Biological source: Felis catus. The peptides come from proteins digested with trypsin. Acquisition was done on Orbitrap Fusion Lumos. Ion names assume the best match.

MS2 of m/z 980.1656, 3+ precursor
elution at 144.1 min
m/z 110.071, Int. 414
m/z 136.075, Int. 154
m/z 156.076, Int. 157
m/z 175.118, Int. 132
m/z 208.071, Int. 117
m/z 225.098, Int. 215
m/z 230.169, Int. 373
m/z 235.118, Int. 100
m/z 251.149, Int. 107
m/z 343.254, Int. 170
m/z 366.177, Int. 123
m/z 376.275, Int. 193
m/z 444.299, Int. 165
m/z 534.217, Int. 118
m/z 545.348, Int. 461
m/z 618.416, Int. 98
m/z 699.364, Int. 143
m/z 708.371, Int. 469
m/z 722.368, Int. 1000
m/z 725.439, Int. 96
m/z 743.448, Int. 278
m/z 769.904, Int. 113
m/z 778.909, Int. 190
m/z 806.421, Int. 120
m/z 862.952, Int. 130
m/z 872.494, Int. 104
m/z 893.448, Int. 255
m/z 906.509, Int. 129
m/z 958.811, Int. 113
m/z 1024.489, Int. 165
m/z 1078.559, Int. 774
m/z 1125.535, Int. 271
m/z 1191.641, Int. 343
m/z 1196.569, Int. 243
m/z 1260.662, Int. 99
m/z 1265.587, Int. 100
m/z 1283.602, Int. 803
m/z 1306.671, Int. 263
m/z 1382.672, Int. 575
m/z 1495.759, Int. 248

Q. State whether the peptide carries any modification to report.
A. Yes, as follows: a TMT 6/10/11-plex tag on the N-terminus, deamidation on N10 and carbamidomethylation on C23.

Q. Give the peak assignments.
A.
175.118	y1 +R
806.421	y7
893.448	y8 +S
1024.489	y9 +M
1125.535	y10 +T
1196.569	y11 +A
1283.602	y12 +S
1382.672	y13 +V
1495.759	y14 +L
343.254	b1 +[+229.1629]-L
444.299	b2 +T
545.348	b3 +T
743.448	b5 +PT
906.509	b6 +Y
1078.559	b8 +GD
1191.641	b9 +L
1306.671	b10 +N[+0.9840]
722.368	b11²⁺ +H
778.909	b12²⁺ +L
1265.587	y12-H2O
725.439	b5-H2O
769.904	b12-H2O²⁺
862.952	b14-H2O²⁺
251.149	internal HL
366.177	internal LN[+0.9840]H
534.217	internal PTYGD
110.071	H immonium
136.075	Y immonium
230.169	whole tag

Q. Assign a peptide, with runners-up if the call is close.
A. {"[+229.1629]-LTTPTYGDLN[+0.9840]HLVSATMSGVTTC[+57.0215]LR": "secure"}

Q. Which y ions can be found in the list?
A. y1, y7, y8, y9, y10, y11, y12, y13 and y14.

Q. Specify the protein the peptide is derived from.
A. Tubulin beta 4A class IVa (TUBB4A, A0ABI8ASP1), residues 377 to 401 (other genes whose proteins hold it: 3).

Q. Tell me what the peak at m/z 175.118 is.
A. The signal at m/z 175.118 is annotated y1: the last residue (R), charge 1+.